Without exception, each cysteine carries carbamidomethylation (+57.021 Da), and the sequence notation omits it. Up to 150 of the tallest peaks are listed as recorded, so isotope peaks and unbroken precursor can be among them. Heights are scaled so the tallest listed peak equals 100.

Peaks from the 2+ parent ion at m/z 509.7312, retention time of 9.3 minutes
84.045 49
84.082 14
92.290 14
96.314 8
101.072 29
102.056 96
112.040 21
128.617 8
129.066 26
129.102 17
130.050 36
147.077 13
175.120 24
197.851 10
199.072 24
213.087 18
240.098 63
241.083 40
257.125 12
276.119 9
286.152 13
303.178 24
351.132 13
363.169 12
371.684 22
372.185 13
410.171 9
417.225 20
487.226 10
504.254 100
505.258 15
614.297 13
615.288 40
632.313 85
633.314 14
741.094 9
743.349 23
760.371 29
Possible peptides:
1. (+42.01)-SEQQSNQR - 99%
Theoretical neutral mass: 1017.4476 Da
Mass error: +0.3 ppm
Backbone bonds with an ion: 7 of 7
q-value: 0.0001
Protein: Purine nucleoside permease (FUG_LOCUS211552, A0A2H3GIG7)
Residues: 2-9
Species: Gibberella zeae
Measured neutral mass: 1017.448 Da
Residues the ladder does not order: none
Identified fragments:
* 84.045 = Imm-E-H2O
* 101.072 = Imm-Q
* 102.056 = a1
* 130.050 = b1
* 175.120 = y1
* 241.083 = b2-H2O
* 257.125 = QQ internal
* 286.152 = y2-NH3
* 303.178 = y2
* 371.684 = y6-H2O++
* 372.185 = y6-H2O++ iso1
* 417.225 = y3
* 487.226 = y4-NH3
* 504.254 = y4
* 505.258 = y4 iso1
* 614.297 = y5-H2O
* 615.288 = y5-NH3
* 632.313 = y5
* 633.314 = y5 iso1
* 743.349 = y6-NH3
* 760.371 = y6

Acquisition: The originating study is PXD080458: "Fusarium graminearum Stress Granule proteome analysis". In terms of species, the sample is from Fusarium graminearum. Experimental condition: extract: stress granule-enriched fraction. The digest was prepared with trypsin. These spectra were measured on Q Exactive.